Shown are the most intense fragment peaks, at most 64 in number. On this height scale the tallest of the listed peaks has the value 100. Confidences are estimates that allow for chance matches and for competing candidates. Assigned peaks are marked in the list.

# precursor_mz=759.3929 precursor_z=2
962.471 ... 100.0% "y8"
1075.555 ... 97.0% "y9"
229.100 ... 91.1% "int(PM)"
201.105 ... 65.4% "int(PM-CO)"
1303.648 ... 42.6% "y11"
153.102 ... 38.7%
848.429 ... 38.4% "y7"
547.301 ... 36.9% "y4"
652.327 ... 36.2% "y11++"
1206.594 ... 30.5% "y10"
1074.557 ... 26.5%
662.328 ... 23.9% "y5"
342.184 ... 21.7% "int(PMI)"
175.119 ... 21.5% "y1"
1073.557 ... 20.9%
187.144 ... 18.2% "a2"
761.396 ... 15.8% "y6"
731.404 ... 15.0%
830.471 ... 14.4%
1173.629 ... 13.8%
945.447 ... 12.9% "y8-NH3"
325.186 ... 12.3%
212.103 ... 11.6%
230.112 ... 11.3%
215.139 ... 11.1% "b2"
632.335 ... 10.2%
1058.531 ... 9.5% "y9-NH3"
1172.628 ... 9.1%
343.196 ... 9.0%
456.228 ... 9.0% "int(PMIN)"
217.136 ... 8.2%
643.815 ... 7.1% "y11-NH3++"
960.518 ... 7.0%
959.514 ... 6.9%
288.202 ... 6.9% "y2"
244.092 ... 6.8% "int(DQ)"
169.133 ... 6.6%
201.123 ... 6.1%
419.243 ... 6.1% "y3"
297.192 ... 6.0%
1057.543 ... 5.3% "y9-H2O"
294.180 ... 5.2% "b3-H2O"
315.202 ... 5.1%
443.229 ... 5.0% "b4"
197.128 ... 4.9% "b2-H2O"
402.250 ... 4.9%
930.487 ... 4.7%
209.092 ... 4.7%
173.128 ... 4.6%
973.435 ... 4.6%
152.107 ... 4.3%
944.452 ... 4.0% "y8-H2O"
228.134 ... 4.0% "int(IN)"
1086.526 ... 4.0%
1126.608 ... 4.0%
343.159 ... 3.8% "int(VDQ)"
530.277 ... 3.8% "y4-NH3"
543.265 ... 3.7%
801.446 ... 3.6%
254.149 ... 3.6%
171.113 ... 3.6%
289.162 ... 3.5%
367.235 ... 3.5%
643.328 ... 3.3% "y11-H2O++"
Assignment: LTPMINSVDQMLR
Certainty: firm, 99%
Modified residues: none | Elemental formula: C64H112N18O20S2 | Calculated mass: 1516.7742 Da | Precursor error: -1.9 ppm | Intensity explained: 72% | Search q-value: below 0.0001 | Order taken from the database: L1-T2
Another precursor seems to contribute: AASLVNEVVTEINR (2+), giving 230.11 b3, 289.16 y2, 343.20 b4, 632.34 y5, 731.40 y6, 830.47 y7, 959.51 y8, 1073.56 y9, 1172.63 y10

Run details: The study's record names Alteromonas macleodii and Ruegeria pomeroyi DSS-3. Recorded for this sample: strain: DSS-3; material: cells; medium: acetate. Protein digestion was performed with trypsin. The peptides were measured on Orbitrap Fusion.